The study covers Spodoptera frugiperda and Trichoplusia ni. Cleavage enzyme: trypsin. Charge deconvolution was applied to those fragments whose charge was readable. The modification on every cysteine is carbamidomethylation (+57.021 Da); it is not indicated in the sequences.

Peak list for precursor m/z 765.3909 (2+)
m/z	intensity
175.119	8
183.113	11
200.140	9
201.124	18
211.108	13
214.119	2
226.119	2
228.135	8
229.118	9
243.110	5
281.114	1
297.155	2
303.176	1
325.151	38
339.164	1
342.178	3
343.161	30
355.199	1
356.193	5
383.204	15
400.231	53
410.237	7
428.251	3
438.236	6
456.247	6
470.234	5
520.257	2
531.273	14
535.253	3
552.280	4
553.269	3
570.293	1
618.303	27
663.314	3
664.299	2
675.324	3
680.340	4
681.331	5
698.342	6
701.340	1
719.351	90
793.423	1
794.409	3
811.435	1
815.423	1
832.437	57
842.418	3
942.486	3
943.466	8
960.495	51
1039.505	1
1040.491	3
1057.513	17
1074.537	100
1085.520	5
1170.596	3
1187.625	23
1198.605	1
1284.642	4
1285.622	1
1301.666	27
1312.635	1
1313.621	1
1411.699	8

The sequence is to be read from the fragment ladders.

A precursor at m/z 765.3909 with charge 2+ means a neutral mass of 1528.767 Da.

y ladder, starting at 19.018 for water plus a proton, read from the C-terminus:
y1 175.119: +156.101 = R
y2 303.176: +128.057 = Q
y3 400.231: +97.055 = P
y4 531.273: +131.042 = M
y5 618.303: +87.030 = S
y6 719.351: +101.048 = T
y7 832.437: +113.086 = L/I
y8 960.495: +128.058 = Q
y9 1074.537: +114.042 = N
y10 1187.625: +113.088 = L/I
y11 1301.666: +114.041 = N
Spacing between the final y ion and MH+: 228.11 = possibly D + L/I, or E + V, or M + P

b series (read from the N-terminus; start 1.007, a proton):
b2 229.118: +228.111 = possibly D + L/I, or E + V, or M + P
b3 343.161: +114.043 = N
b4 456.247: +113.086 = L/I
b5 570.293: +114.046 = N
b6 698.342: +128.049 = Q
b7 811.435: +113.093 = L/I

Putting the steps together: <gap 228.111>NLNQLTSMPQR. This is not a full sequence. Read L as L or I.

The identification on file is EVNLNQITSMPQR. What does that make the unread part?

EV weighs 228.111, for the gap of 228.111.
Whole peptide: calculated 1528.767 Da, measured 1528.767.

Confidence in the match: 99%
Interpreted peaks: 175.12 = y1, 303.18 = y2, 400.23 = y3, 531.27 = y4, 618.30 = y5, 719.35 = y6, 832.44 = y7, 960.50 = y8, 1074.54 = y9, 1187.63 = y10, 1301.67 = y11, 229.12 = b2, 343.16 = b3, 456.25 = b4, 570.29 = b5, 698.34 = b6, 811.44 = b7, 383.20 = y3-17, 701.34 = y6-18, 942.49 = y8-18, 943.47 = y8-17, 1057.51 = y9-17, 1170.60 = y10-17, 1284.64 = y11-17, 211.11 = b2-18, 325.15 = b3-18, 438.24 = b4-18, 552.28 = b5-18, 553.27 = b5-17, 680.34 = b6-18, 793.42 = b7-18, 794.41 = b7-17, 201.12 = a2, 428.25 = a4, 200.14 = int(NL-28), 214.12 = int(VN), 226.12 = int(PQ), 228.14 = int(NL), 243.11 = int(NQ), 342.18 = int(NLN), 356.19 = int(LNQ), 470.23 = int(NLNQ)